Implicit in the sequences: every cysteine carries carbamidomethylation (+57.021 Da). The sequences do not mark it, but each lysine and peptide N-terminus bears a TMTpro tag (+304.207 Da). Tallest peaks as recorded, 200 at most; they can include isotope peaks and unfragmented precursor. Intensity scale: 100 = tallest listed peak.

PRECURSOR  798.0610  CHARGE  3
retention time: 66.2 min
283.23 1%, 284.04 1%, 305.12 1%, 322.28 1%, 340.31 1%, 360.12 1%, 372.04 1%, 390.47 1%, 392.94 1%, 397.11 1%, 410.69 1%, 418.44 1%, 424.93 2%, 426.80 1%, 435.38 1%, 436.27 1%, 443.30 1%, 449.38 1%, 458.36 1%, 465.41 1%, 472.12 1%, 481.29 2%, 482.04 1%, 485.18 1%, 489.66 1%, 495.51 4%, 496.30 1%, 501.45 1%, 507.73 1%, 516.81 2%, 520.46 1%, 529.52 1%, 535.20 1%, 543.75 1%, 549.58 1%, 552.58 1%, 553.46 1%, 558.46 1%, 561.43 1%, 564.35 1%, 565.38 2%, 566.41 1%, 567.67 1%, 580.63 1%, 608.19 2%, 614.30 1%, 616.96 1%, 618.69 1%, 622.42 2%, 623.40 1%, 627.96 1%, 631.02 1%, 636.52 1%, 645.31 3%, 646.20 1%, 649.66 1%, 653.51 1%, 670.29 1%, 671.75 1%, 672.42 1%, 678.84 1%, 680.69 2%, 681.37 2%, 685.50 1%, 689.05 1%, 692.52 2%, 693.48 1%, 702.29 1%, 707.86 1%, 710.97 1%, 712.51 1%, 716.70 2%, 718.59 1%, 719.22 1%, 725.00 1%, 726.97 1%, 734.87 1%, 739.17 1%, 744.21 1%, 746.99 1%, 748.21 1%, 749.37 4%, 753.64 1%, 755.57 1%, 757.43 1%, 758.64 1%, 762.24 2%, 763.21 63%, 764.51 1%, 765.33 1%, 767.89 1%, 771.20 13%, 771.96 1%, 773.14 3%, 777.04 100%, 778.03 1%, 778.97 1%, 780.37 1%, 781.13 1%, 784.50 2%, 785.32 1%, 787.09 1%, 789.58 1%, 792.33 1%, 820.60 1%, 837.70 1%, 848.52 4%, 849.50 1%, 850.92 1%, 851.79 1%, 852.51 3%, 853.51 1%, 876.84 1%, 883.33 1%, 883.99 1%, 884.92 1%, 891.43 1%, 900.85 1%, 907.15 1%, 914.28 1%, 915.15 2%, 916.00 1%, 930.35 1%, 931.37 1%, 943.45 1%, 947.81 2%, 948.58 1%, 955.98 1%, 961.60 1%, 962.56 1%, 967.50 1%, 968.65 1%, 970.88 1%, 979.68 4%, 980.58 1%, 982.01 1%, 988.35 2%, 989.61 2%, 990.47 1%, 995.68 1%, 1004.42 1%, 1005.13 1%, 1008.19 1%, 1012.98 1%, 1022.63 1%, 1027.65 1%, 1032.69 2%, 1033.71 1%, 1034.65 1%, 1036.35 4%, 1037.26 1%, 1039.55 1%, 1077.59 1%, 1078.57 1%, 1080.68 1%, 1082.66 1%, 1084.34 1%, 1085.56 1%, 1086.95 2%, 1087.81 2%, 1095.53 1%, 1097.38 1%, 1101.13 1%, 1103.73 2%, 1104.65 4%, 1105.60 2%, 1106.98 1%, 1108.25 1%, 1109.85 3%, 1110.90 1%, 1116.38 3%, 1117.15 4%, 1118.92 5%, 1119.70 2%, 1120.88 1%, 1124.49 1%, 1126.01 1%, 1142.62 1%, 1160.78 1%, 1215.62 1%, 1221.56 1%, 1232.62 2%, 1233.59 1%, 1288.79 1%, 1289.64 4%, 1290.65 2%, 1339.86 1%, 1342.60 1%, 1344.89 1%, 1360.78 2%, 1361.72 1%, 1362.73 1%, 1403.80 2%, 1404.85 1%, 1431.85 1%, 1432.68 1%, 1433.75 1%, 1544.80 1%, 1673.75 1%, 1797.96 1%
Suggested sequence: LM(+15.99)GPELAAGQDHCQELFR 99%
Molecular formula: C96[13C]7H163N27[15N]2O32S2
Intensity explained: 18%
Cleavages seen: 11 of 17
Observed mass: 2391.161 Da
Residues whose order the peaks leave open: L1-M2, P4-E5, L6-A7, G9-Q10, Q14-L16
Annotation:
b12++ 771.20
b5 848.52
y8 1104.65
b16++ 1036.35
y7++ 495.51
y10 1289.64
b17++ 1109.85
y6 852.51
y13++ 773.14
b12-H2O++ 762.24
y7 989.61
y5 692.52
y11 1360.78
b2 565.38
b3 622.42
y10 13C 1290.65
y8 13C 1105.60
y11 13C 1361.72
b5 13C 849.50
y7 13C 990.47
y6 13C 853.51
b2 13C 566.41
y5 13C 693.48
b3 13C 623.40

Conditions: Sample source (organism): Streptomyces venezuelae. The study asks how the response regulator MtrA controls development in Streptomyces venezuelae, whose deletion mutant is bald on R2YE but sporulates on MYM agar. Wild-type and mtrA deletion strains were grown on MYM or R2YE (without glucose) agar and compared by TMT-multiplexed proteomics. Sample conditions: strain: NRRL B-65442; material: mycelium from agar colonies; time: 5 days; mixed channels: wild type and mtrA deletion, each on MYM agar and R2YE agar; genome: NZ_CP018074.1. Digestion protease: trypsin. Note that the data were acquired on Orbitrap Eclipse with CID fragmentation. The fragment scans are low resolution (about ±0.5 m/z).